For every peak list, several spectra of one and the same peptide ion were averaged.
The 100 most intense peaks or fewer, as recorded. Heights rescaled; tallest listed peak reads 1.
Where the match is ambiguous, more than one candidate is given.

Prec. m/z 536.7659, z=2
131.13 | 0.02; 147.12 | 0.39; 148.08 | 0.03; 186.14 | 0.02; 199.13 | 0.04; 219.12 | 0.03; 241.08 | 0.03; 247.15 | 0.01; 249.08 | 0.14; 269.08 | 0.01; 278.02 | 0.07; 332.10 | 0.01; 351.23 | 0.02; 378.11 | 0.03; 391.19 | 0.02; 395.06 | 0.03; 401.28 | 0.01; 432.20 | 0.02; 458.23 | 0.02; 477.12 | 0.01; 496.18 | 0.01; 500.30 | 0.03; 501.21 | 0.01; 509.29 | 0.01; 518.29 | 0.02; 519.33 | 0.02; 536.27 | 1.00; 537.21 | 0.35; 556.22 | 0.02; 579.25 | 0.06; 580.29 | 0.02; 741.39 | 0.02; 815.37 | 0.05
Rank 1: C[+57.0215]PHVFDGIK, probability 99%
Calculated mass: 1071.5172 Da
Protein: TRIBOA-glucoside O-methyltransferase BX7 (BX7, B1P123)
Residues: 210-218
Species: Zea mays
Residues whose order the peaks leave open: C1-P2, D6-I8
Identified fragments:
147.12 → y1
378.11 → b3-NH3
395.06 → b3
432.20 → y4
477.12 → b4-NH3
579.25 → y5
580.29 → y5 iso1
815.37 → y7

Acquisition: Biological source: Zea mays. Fragmentation = HCD. Expect fragment mass errors of up to 0.5 m/z.